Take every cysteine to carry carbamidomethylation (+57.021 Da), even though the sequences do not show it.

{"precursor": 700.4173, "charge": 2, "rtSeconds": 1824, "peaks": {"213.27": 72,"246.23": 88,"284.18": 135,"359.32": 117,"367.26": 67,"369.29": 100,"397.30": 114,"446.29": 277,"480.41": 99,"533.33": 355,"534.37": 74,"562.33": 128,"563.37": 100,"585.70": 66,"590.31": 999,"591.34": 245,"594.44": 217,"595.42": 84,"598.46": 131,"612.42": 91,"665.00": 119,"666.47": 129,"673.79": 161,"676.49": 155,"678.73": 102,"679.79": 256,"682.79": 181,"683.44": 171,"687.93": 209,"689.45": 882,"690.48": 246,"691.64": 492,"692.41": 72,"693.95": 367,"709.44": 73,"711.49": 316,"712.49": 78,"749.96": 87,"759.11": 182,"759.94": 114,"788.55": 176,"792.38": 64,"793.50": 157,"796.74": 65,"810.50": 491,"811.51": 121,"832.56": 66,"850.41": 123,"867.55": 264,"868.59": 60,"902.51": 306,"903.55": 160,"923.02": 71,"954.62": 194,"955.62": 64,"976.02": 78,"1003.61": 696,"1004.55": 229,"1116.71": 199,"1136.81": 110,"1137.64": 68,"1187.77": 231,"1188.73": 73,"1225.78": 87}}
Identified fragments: 246.23 (y2 +AR), 359.32 (y3 +I), 446.29 (y4 +S), 533.33 (y5 +S), 590.31 (y6 +G), 689.45 (y7 +V), 788.55 (y8 +V), 902.51 (y9 +N), 1003.61 (y10 +T), 1116.71 (y11 +I), 1187.77 (y12 +A), 213.27 (b2 +VL), 284.18 (b3 +A), 397.30 (b4 +I), 612.42 (b6 +TN), 711.49 (b7 +V), 810.50 (b8 +V), 867.55 (b9 +G), 954.62 (b10 +S), 1225.78 (b13 +SIA), 480.41 (b5-H2O), 594.44 (b6-H2O), 793.50 (b8-NH3), 369.29 (a4), 683.44 (a7), 691.64 (precursor-H2O^2), 534.37 (y5 M+1), 591.34 (y6 M+1), 690.48 (y7 M+1), 712.49 (b7 M+1), 811.51 (b8 M+1), 868.59 (b9 M+1), 903.55 (y9 M+1), 955.62 (b10 M+1), 1004.55 (y10 M+1), 1188.73 (y12 M+1)
Proposed sequence: VLAITNVVGSSIAR (99%)
Elemental formula: C61H110N18O19
Calculated mass: 1398.8195 Da
Precursor mass error: +0.4 ppm
Explained intensity: 72%
Bond coverage: 12 of 13
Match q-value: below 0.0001
Source protein: Glutamine--fructose-6-phosphate aminotransferase [isomerizing] (glmS, A0ABT5UNZ4)
Location: 369-382
Observed mass: 1398.820 Da
Order taken from the database: V1-L2

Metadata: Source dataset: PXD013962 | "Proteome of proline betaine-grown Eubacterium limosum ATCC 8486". Sample: Eubacterium limosum. Conditions of this sample: strain: ATCC 8486; material: cells; medium: defined medium with 50 mM proline betaine; treatment: growth substrate proline betaine. The proteins were cleaved with trypsin. The measurements were made on Orbitrap Fusion. Low-resolution MS/MS; allow 0.5 m/z on fragment masses.